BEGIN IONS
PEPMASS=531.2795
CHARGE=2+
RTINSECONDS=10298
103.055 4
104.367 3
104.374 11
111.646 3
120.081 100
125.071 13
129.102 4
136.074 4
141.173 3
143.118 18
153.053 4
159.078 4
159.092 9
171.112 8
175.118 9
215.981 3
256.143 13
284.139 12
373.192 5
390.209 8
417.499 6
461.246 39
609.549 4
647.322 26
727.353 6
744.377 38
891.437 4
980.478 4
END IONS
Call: GLFPWAASGR (99%)
Molecular formula: C50H72N14O12
Calculated monoisotopic mass: 1060.5454 Da
Explained intensity: 81%
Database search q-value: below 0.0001
Species: Bordetella bronchiseptica
Measured neutral mass: 1060.544 Da
Residues whose order the peaks leave open: G1-L2, A7-G9
Fragment matches:
| m/z | ion |
|---|---|
| 175.118 | y(1) |
| 390.209 | y(4) |
| 461.246 | y(5) |
| 647.322 | y(6) |
| 744.377 | y(7) |
| 891.437 | y(8) |
| 171.112 | b(2) |
| 727.353 | y(7)-NH3 |
| 143.118 | a(2) |
| 159.078 | internal AS |
| 256.143 | internal PW-CO |
| 284.139 | internal PW |
| 120.081 | imm(F) |
| 159.092 | imm(W) |

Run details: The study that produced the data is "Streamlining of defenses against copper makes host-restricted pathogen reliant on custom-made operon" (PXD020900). Species sampled: Bordetella bronchiseptica. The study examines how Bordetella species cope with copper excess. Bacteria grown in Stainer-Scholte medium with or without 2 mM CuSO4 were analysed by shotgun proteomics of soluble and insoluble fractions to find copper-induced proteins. Conditions of this sample: material: cells; medium: Stainer-Scholte medium. The digesting enzyme was trypsin. Measurements were performed with Q Exactive as the instrument.